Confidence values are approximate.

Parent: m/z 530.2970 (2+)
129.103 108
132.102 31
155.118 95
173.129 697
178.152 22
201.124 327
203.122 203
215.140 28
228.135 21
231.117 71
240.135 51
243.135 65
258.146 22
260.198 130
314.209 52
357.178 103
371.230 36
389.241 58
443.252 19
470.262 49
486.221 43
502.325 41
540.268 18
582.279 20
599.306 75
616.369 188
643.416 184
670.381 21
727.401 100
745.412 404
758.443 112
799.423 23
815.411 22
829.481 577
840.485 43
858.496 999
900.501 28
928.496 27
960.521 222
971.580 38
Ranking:
* VMADIRELI 98%
Modifications: none
Precursor error: +0.0 ppm
Intensity explained: 27%
Bond coverage: 6 of 8
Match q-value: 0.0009
Protein's organism: Homo sapiens
Precursor neutral mass: 1058.579 Da
Residues the ladder does not order: I5-E7
Ion assignments: 132.102 [y1], 643.416 [y5], 758.443 [y6], 829.481 [y7], 960.521 [y8], 231.117 [b2], 815.411 [b7], 928.496 [b8], 203.122 [a2], 900.501 [a8]

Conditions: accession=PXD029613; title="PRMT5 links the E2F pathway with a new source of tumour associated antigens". Organism(s): Homo sapiens. Immunopeptidomics of HLA class I peptides from HCT116 colon cancer cells treated with the PRMT5 inhibitor T1-44 or DMSO vehicle. The aim is to find retained-intron-derived peptides presented on MHC class I after PRMT5 inhibition. Recorded for this sample: strain: HCT116; material: colon cancer cells. The spectra come from peptides that were not subjected to protease digestion. Analysis was carried out on Orbitrap Fusion Lumos.